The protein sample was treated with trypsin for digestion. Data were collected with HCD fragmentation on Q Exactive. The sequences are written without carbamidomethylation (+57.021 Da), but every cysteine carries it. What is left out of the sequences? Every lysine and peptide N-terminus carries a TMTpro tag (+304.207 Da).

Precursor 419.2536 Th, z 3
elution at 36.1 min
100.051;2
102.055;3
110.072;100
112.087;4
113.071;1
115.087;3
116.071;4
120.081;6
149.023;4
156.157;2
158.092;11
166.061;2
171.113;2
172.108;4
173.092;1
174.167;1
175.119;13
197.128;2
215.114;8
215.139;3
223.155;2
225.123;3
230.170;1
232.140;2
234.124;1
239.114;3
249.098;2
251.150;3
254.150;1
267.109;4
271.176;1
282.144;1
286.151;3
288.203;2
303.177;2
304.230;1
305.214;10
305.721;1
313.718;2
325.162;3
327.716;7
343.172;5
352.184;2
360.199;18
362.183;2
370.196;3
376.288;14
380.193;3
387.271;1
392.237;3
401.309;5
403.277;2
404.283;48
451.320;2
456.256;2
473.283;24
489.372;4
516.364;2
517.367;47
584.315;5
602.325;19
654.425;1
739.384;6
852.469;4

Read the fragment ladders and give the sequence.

The precursor appears at m/z 419.2536 with charge 3+; its neutral mass is 1254.739 Da.

y ions, from the C-terminus, starting at water plus a proton (19.018):
y1 175.119: +156.101 = R
y2 232.140: +57.021 = G
y3 303.177: +71.037 = A
y4 360.199: +57.022 = G
y5 473.283: +113.084 = L/I
y6 602.325: +129.042 = E
y7 739.384: +137.059 = H
y8 852.469: +113.085 = L/I
Between the last y ion and the whole peptide (MH+): 403.28 = V with the terminal +304.21

b series from the N-terminal end, starting value H+ (1.007):
b1 404.283: +403.276 = V with the terminal +304.21
b2 517.367: +113.084 = L/I
b3 654.425: +137.058 = H

The spectrum matches VLHELGAGR, whose calculated mass is 1254.737 Da. The masses do not tell L from I, so that choice is not read from the ladders.

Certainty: 99%
Matched peaks: 102.055 E immonium, 110.072 H immonium, 112.087 R-NH3 immonium, 158.092 y1-NH3, 171.113 LG internal, 175.119 y1, 215.114 y2-NH3, 223.155 LH-CO internal, 232.140 y2, 239.114 HE-CO internal, 249.098 HE-H2O internal, 251.150 LH internal, 267.109 HE internal, 286.151 y3-NH3, 303.177 y3, 305.214 cleaved tag, 327.716 b3(2+), 343.172 y4-NH3, 360.199 y4, 362.183 LHE-H2O internal, 370.196 y7(2+), 376.288 a1, 380.193 LHE internal, 392.237 b4(2+), 404.283 b1, 456.256 y5-NH3, 473.283 y5, 489.372 a2, 517.367 b2, 584.315 y6-H2O, 602.325 y6, 654.425 b3, 739.384 y7, 852.469 y8